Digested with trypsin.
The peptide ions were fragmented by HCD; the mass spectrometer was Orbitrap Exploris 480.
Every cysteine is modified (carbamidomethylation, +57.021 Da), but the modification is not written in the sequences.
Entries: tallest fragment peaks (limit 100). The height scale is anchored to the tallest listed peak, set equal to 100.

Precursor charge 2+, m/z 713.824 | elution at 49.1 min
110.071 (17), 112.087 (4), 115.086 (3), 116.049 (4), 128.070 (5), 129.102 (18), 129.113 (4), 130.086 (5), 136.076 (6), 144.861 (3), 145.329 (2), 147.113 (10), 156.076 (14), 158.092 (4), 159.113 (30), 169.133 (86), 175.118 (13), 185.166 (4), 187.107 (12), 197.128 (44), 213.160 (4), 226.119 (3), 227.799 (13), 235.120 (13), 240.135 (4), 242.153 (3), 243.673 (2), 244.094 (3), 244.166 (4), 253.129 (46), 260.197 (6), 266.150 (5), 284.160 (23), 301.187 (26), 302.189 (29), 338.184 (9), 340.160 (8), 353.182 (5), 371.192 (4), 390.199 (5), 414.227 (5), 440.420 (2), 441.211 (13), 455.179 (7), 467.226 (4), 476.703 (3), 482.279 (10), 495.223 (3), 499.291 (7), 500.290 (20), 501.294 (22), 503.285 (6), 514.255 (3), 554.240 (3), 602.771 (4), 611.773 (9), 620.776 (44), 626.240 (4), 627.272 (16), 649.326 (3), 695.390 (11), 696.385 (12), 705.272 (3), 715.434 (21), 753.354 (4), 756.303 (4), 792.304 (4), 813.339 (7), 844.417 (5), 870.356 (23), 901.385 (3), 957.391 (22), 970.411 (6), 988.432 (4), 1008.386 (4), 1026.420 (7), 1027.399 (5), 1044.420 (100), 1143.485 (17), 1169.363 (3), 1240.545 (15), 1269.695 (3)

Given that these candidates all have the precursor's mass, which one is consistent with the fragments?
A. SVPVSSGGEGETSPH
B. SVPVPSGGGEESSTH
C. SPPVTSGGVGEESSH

Choose A, SVPVSSGGEGETSPH.

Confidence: 99%
Fragment annotation: H immonium at 110.071 | y1 at 156.076 | a2 at 159.113 | internal VP-28 at 169.133 | b2 at 187.107 | internal VP at 197.128 | y2-18 at 235.120 | internal GGE at 244.094 | y2 at 253.129 | b3-18 at 266.150 | b3 at 284.160 | y3 at 340.160 | internal PVSS at 371.192 | y4 at 441.211 | y13-18(2+) at 611.773 | y13(2+) at 620.776 | y6 at 627.272 | y8 at 813.339 | y9 at 870.356 | y10 at 957.391 | y11-18 at 1026.420 | y11 at 1044.420 | y12 at 1143.485 | y13 at 1240.545